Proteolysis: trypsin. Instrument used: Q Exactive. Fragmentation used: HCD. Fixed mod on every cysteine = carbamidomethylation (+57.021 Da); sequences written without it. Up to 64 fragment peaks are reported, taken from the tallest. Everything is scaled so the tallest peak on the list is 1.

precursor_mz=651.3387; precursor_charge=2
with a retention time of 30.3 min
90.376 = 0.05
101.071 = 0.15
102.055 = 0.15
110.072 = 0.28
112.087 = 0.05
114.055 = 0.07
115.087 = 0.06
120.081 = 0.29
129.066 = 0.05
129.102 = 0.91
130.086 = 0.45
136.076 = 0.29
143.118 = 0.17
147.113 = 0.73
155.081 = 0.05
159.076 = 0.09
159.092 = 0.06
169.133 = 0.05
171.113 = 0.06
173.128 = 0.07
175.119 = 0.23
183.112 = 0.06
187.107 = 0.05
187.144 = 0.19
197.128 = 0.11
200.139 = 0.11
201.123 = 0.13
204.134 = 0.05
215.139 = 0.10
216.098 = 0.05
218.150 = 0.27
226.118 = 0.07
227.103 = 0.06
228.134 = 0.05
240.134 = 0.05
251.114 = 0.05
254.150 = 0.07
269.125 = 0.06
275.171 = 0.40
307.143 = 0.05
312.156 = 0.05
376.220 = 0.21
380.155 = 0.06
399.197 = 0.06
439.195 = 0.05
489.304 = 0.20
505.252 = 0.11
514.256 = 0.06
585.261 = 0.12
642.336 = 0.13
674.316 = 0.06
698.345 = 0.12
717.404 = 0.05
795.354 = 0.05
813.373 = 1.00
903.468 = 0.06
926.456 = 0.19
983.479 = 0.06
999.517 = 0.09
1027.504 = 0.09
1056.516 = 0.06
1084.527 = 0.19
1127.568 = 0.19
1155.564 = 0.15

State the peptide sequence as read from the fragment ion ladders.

Precursor m/z = 651.3387, charge = 2+, neutral mass = 1300.663 Da.

In the y series, reading runs from the C-terminus and begins at water plus a proton (19.018):
y1 147.113: +128.095 = K
y2 218.150: +71.037 = A
y3 275.171: +57.021 = G
y4 376.220: +101.049 = T
y5 489.304: +113.084 = L/I
Subtract the last y ion from the whole peptide (MH+): 812.37 = a gap, left open

b ladder as read from the N-terminus, with a proton (1.007) as the base:
b1 114.055: +113.048 = A with the terminal +42.01
b3 399.197: +285.142 = a gap, perhaps E + R, or V + W
b? 585.261: +186.064 = a gap, perhaps W, or A + D, or E + G
b? 698.345: +113.084 = L/I
b? 813.373: +115.028 = D
b? 926.456: +113.083 = L/I
b? 1027.504: +101.048 = T
b? 1084.527: +57.023 = G
b? 1155.564: +71.037 = A
(MH+ - H2O) less the final b ion: 128.10 = K

Sequence with mass gaps: (+42.01)-A[gap 285.142][gap 186.064]LDLTGAK. I and L are not distinguished.

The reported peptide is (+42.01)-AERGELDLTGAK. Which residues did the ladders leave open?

Gap 285.142 -> ER (285.144)
Gap 186.064 -> GE (186.064)
Its calculated mass is 1300.662 Da, and the precursor gives 1300.663.

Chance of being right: 0.99
Peak labels: [(813.373, "b7"), (129.102, "y1-H2O"), (147.113, "y1"), (130.086, "y1-NH3"), (275.171, "y3"), (218.150, "y2"), (376.220, "y4"), (489.304, "y5"), (926.456, "b8"), (1127.568, "a11"), (187.144, "internal LT-CO"), (1084.527, "b10"), (101.071, "internal GA-CO"), (1155.564, "b11"), (102.055, "immonium E"), (642.336, "precursor-H2O++"), (201.123, "y2-NH3"), (698.345, "b6"), (585.261, "b5"), (197.128, "internal LT-H2O"), (505.252, "b9-H2O++"), (200.139, "y2-H2O"), (215.139, "internal LT"), (1027.504, "b9"), (159.076, "internal TG"), (114.055, "b1"), (514.256, "b9++"), (399.197, "b3"), (112.087, "immonium R-NH3"), (129.066, "internal GA"), (439.195, "b4-NH3")]